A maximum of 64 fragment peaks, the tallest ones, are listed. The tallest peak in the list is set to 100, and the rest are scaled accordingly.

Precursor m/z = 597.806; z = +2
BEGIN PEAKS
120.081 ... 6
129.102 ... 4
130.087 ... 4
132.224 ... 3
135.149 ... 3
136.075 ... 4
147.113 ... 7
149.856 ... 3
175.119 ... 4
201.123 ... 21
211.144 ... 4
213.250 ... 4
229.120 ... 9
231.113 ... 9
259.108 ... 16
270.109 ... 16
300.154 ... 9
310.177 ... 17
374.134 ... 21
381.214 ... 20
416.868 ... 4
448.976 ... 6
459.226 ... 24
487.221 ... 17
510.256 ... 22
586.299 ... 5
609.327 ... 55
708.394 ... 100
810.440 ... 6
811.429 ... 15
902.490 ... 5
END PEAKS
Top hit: (pyro)-QFDIVVEAYK, secure
Share of listed intensity explained: 82%; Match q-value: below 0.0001; Species: Trichoplusia ni; Measured neutral mass: 1193.597 Da; Residues the ladder does not order: Q1-F2
Fragment ions:
BEGIN PEAKS
120.081 ... 6 "imm. F"
129.102 ... 4 "y1-H2O"
130.087 ... 4 "y1-NH3"
132.224 ... 3 "unassigned"
135.149 ... 3 "unassigned"
136.075 ... 4 "imm. Y"
147.113 ... 7 "y1"
149.856 ... 3 "unassigned"
175.119 ... 4 "unassigned"
201.123 ... 21 "internal-DI-CO"
211.144 ... 4 "unassigned"
213.250 ... 4 "unassigned"
229.120 ... 9 "internal-DI"
231.113 ... 9 "a2"
259.108 ... 16 "b2"
270.109 ... 16 "unassigned"
300.154 ... 9 "internal-VEA"
310.177 ... 17 "y2"
374.134 ... 21 "b3"
381.214 ... 20 "y3"
416.868 ... 4 "unassigned"
448.976 ... 6 "unassigned"
459.226 ... 24 "a4"
487.221 ... 17 "b4"
510.256 ... 22 "y4"
586.299 ... 5 "unassigned"
609.327 ... 55 "y5"
708.394 ... 100 "y6"
810.440 ... 6 "unassigned"
811.429 ... 15 "unassigned"
902.490 ... 5 "unassigned"
END PEAKS

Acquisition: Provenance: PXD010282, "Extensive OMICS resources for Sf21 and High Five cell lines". The study covers Spodoptera frugiperda and Trichoplusia ni. Conditions of this sample: strain: High Five; material: cells; extract: tryptic peptides, high pH reversed-phase prefractionated; method: MaxQuant Andromeda peak list, HCD FTMS. Proteins were digested with trypsin. Note that fragments of known charge are reported as if singly charged.